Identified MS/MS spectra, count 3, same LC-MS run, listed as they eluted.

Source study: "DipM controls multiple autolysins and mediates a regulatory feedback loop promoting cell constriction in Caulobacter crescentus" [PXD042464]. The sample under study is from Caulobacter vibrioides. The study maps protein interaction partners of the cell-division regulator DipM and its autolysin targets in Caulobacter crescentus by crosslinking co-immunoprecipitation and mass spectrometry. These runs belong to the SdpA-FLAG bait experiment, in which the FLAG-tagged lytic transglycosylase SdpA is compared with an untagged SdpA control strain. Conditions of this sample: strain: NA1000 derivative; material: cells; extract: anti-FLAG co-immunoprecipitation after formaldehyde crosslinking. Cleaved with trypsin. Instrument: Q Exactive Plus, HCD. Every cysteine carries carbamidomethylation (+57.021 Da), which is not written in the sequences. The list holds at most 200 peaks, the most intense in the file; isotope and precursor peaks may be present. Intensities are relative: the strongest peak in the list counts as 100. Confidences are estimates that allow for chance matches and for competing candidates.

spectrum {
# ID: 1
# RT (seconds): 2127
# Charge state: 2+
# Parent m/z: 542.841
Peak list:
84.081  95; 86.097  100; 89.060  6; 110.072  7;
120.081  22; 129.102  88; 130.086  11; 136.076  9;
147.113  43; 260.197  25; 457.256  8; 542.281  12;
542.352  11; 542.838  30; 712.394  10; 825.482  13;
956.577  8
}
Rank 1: KGGGEIVALLK (90%)
Peaks accounted for: 147.113 = y1; 260.197 = y2; 956.577 = y10; 712.394 = b8; 825.482 = b9; 129.102 = y1-H2O; 130.086 = y1-NH3; 542.838 = precursor 2+; 84.081 = Imm-K-NH3; 86.097 = Imm-L/I

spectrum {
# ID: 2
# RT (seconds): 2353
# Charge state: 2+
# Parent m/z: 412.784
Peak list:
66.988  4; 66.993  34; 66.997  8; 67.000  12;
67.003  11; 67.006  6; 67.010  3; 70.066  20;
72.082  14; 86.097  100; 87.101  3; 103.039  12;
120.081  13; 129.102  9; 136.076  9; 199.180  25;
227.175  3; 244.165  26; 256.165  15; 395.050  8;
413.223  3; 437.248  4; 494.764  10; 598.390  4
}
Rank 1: LLGVVVPK (90%)
Peaks accounted for: 244.165 = y2; 598.390 = y6; 227.175 = b2; 129.102 = y1-H2O; 199.180 = a2; 256.165 = internal-GVV; 70.066 = Imm-P; 72.082 = Imm-V; 86.097 = Imm-L/I; 87.101 = Imm-L/I 13C

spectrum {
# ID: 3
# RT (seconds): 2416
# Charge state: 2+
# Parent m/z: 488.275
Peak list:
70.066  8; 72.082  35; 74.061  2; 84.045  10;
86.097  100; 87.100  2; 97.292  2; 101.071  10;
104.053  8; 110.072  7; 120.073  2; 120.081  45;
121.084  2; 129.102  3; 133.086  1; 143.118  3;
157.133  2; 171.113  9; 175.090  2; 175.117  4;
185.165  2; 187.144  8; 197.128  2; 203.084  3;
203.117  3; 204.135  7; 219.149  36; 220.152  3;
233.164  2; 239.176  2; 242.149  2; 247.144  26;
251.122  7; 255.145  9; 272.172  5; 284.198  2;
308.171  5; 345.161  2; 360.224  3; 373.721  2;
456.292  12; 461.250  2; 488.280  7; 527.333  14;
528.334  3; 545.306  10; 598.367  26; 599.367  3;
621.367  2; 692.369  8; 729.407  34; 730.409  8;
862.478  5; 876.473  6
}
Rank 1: VFMAAALPR (99%)
Peaks accounted for: 175.117 = y1; 272.172 = y2; 456.292 = y4; 527.333 = y5; 598.367 = y6; 729.407 = y7; 876.473 = y8; 247.144 = b2; 255.145 = y2-NH3; 219.149 = a2; 175.090 = internal-MA-CO; 203.084 = internal-MA; 345.161 = internal-MAAA; 70.066 = Imm-P; 72.082 = Imm-V; 86.097 = Imm-L/I; 104.053 = Imm-M; 120.081 = Imm-F; 87.100 = Imm-L/I 13C; 121.084 = Imm-F 13C; 220.152 = a2 13C; 528.334 = y5 13C; 599.367 = y6 13C; 730.409 = y7 13C